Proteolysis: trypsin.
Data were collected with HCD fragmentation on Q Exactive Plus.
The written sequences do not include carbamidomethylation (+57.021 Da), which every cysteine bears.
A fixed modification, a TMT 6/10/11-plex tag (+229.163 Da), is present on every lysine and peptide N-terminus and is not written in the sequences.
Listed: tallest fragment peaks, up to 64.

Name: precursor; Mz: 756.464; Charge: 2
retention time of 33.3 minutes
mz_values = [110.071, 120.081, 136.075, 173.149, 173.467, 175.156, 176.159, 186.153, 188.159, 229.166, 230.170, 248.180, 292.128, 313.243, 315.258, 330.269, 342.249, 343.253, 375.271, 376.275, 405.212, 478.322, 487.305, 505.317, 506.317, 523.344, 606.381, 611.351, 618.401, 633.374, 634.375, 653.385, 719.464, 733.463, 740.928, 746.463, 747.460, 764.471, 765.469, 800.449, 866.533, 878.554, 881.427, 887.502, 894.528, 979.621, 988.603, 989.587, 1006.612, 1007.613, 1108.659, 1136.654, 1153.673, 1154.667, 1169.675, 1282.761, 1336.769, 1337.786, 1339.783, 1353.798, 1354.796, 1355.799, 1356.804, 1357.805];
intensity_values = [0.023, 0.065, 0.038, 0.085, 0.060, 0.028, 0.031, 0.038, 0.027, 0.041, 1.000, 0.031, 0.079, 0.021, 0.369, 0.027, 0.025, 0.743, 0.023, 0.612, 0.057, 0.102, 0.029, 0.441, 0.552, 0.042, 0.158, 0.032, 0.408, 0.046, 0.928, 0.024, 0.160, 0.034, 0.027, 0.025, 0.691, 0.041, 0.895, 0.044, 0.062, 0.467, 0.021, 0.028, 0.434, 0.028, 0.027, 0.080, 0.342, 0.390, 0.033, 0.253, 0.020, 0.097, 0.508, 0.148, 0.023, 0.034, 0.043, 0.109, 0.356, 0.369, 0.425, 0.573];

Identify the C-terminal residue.
Residue: lysine (K).

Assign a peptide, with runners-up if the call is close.
LYQIFLEK
How sure: 99%
Competing matches: none found

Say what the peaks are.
{"376.275": "y1", "505.317": "y2", "618.401": "y3", "765.469": "y4", "878.554": "y5", "1006.612": "y6", "1169.675": "y7", "343.253": "b1", "506.317": "b2", "634.375": "b3", "747.460": "b4", "894.528": "b5", "1007.613": "b6", "1136.654": "b7", "487.305": "y2-18", "988.603": "y6-18", "315.258": "a1", "478.322": "a2", "606.381": "a3", "719.464": "a4", "866.533": "a5", "979.621": "a6", "1108.659": "a7", "292.128": "internal YQ", "405.212": "internal YQI", "120.081": "immonium F", "136.075": "immonium Y", "230.170": "cleaved tag"}